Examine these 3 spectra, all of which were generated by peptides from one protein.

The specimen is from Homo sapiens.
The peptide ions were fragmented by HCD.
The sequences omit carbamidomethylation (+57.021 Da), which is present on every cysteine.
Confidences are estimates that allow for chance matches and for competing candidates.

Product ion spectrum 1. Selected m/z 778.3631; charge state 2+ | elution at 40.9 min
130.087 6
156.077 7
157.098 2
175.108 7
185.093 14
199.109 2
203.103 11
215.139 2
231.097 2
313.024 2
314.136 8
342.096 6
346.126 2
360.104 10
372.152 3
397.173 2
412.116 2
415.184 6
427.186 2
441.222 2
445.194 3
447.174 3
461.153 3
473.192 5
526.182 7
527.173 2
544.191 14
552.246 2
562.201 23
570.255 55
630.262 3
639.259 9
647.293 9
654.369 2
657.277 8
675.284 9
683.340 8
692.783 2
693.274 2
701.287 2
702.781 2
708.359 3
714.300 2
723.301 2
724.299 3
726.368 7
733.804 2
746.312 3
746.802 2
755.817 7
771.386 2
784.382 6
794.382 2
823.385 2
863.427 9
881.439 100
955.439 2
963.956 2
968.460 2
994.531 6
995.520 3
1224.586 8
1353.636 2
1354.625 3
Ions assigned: y1 156.077, y3 372.152, y5 570.255, y6 683.340, y7 784.382, y8 881.439, y8^2 441.222, y9 994.531, y11 1224.586, y12 1353.636, b2 203.103, b4 447.174, b5 562.201, b6 675.284, y5-H2O 552.246, y8-H2O 863.427, b2-H2O 185.093, b3-H2O 314.136, b5-H2O 544.191, b6-H2O 657.277, b9-H2O 968.460, a2 175.108, a6 647.293, internal PT 199.109, internal TL 215.139, internal TE 231.097, internal EDD-H2O 342.096, internal TED 346.126, internal EDD 360.104, internal PTSE 415.184, internal TEDD 461.153, internal EDDI 473.192
Suggested sequence: TTEDDIPTLPTSEH
Assignment confidence: high

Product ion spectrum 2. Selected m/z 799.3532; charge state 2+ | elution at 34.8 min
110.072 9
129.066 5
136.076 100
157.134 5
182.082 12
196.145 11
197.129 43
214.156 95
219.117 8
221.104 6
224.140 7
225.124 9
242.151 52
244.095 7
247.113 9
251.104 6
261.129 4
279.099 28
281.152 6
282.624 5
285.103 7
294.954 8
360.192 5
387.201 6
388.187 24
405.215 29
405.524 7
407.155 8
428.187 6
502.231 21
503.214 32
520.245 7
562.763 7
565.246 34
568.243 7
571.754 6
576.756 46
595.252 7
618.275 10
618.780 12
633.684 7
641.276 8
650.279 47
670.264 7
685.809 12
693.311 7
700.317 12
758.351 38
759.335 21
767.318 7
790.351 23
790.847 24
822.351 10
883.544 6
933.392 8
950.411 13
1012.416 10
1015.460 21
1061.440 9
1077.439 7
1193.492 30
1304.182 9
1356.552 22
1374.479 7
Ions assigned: y1 182.082, y2 281.152, y3 428.187, y4 565.246, y5 693.311, y6 822.351, y7 950.411, y9 1193.492, y10 1356.552, b2 242.151, b3 405.215, b4 520.245, y7-NH3 933.392, y8-NH3 1061.440, y10-NH3^2 670.264, b2-H2O 224.140, b2-NH3 225.124, b3-H2O 387.201, b3-NH3 388.187, b4-H2O 502.231, b4-NH3 503.214, b6-H2O 758.351, b6-NH3 759.335, b8-H2O 1015.460, b9-H2O^2 576.756, b10-H2O^2 650.279, a2 214.156, p-H2O^2 790.351, p-NH3^2 790.847, internal M[+15.9949]V-CO 219.117, internal DQ 244.095, internal M[+15.9949]V 247.113, internal YD-CO 251.104, internal YD 279.099, internal HM[+15.9949] 285.103, immonium H 110.072, immonium Y 136.076
Suggested sequence: QLYDQQEQHM[+15.9949]VY
Assignment confidence: high

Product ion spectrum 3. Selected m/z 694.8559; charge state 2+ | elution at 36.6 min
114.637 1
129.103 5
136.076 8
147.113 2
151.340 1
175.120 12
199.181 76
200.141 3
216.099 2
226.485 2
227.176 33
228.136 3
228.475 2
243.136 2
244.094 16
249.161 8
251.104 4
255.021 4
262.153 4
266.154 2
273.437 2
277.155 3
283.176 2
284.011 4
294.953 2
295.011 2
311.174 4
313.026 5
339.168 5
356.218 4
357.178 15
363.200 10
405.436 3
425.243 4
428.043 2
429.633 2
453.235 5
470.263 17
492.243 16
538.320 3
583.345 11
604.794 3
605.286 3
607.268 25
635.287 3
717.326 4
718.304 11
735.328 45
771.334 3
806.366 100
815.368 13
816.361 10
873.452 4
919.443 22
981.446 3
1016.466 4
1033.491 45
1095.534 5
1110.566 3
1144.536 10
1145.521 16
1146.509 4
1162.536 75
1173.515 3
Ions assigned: y1 175.120, y2 262.153, y3 363.200, y4 492.243, y5 607.268, y6 735.328, y7 806.366, y8 919.443, y9 1033.491, y10 1162.536, b2 227.176, b3 356.218, b4 470.263, b5 583.345, y6-H2O 717.326, y6-NH3 718.304, y9-NH3 1016.466, y10-H2O 1144.536, y10-NH3 1145.521, b4-NH3 453.235, a2 199.181, internal NL-CO 200.141, internal EN-CO 216.099, internal NL 228.136, internal IE 243.136, internal EN 244.094, internal IEN-H2O 339.168, internal IEN 357.178
Suggested sequence: LIENLAQDETSR
Assignment confidence: high

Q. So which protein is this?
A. Protein Mdm4 (MDM4, O15151).

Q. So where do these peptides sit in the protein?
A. QLYDQQEQHMVY (64-75), TTEDDIPTLPTSEH (150-163), LIENLAQDETSR (174-185).

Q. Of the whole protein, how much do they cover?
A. The coverage comes to 38 of 490 residues, or 8%.